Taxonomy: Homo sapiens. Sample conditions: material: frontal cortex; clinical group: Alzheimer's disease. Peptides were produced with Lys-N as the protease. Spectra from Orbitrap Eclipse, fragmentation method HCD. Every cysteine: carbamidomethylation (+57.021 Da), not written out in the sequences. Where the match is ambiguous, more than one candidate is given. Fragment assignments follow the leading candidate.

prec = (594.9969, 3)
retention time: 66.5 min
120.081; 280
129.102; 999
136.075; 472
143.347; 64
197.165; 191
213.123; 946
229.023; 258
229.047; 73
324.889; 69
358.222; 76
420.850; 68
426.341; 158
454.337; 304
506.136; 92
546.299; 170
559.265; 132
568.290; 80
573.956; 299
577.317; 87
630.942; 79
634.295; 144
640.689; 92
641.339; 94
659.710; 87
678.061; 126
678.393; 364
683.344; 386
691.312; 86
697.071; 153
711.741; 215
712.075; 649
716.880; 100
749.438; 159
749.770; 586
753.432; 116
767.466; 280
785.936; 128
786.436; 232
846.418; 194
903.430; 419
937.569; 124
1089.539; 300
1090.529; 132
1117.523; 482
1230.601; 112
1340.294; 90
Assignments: 136.08 (imm(Y)); 213.12 (y2+); 426.34 (a4+); 454.34 (b4+); 683.34 (y7+); 767.47 (b7+); 785.94 (b15++); 786.44 (b15++ iso1); 846.42 (y8+); 903.43 (y9+); 937.57 (b9+)
Potential peptides:
#1 KLVIPSELGYGERGAPP (90%)
Molecular formula: C81H131N21O24
Calculated monoisotopic mass: 1781.9676 Da
Precursor error: +0.7 ppm
Taxon: Homo sapiens
Precursor neutral mass: 1781.969 Da
Order not fixed by the main ion series: K1-I4, P5-E7, G11-A15